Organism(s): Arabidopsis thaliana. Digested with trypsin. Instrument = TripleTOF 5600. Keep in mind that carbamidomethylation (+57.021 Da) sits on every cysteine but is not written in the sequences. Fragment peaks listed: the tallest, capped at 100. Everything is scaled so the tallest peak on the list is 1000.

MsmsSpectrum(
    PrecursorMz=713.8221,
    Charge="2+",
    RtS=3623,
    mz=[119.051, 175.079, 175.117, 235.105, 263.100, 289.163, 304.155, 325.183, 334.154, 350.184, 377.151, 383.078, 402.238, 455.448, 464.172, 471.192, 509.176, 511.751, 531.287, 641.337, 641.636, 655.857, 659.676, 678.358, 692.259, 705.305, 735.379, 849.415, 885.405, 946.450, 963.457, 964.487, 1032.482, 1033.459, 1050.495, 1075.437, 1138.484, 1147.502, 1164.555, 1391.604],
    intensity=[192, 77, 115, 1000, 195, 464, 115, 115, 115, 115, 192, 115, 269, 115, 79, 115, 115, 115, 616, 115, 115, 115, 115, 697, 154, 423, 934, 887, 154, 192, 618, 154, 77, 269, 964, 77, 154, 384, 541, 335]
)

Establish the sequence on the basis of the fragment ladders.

Precursor neutral mass is 1425.630 Da (m/z 713.8221, charge state 2+).

Here is the y series, read from the C-terminus and starting from water plus a proton (19.018):
y1 175.117: +156.099 = R
y2 289.163: +114.046 = N
y3 402.238: +113.075 = L/I
y4 531.287: +129.049 = E
y5 678.358: +147.071 = F
y6 735.379: +57.021 = G
y7 849.415: +114.036 = N
y8 963.457: +114.042 = N
y9 1050.495: +87.038 = S
y10 1164.555: +114.060 = N
From: last y ion; to: whole peptide (MH+); difference: 262.08 = a gap that may be D + F, or D + M(+15.99), or M + M (this step gives no order)

The b ions, taken from the N-terminus, build up from a proton (1.007):
b2 263.100: +262.093 = a gap that may be D + F, or M + M (this step gives no order)
b3 377.151: +114.051 = N
b4 464.172: +87.021 = S
b6 692.259: +228.087 = a gap that may be M + P, or N + N (this step gives no order)
b 1138.484: +446.225 = unidentified residues
Between the last b ion and the whole peptide (MH+ - H2O): 270.14 = a gap that may be N + R (this step gives no order)

So far the sequence reads <262.093>NSNNGFELNR, with masses in place of the unread parts. L stands for leucine or isoleucine, which have the same mass.

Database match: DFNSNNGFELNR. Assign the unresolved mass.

262.093 = DF (calculated 262.095)
The peptide's calculated mass is 1425.627 Da.

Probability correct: 0.99
Marked peaks: 175.12 [y1]; 235.11 [a2]; 263.10 [b2]; 289.16 [y2]; 377.15 [b3]; 402.24 [y3]; 464.17 [b4]; 531.29 [y4]; 678.36 [y5]; 692.26 [b6]; 705.31 [p-17^2]; 735.38 [y6]; 849.42 [y7]; 946.45 [y8-17]; 963.46 [y8]; 1032.48 [y9-18]; 1033.46 [y9-17]; 1050.50 [y9]; 1138.48 [b10]; 1147.50 [y10-17]; 1164.56 [y10]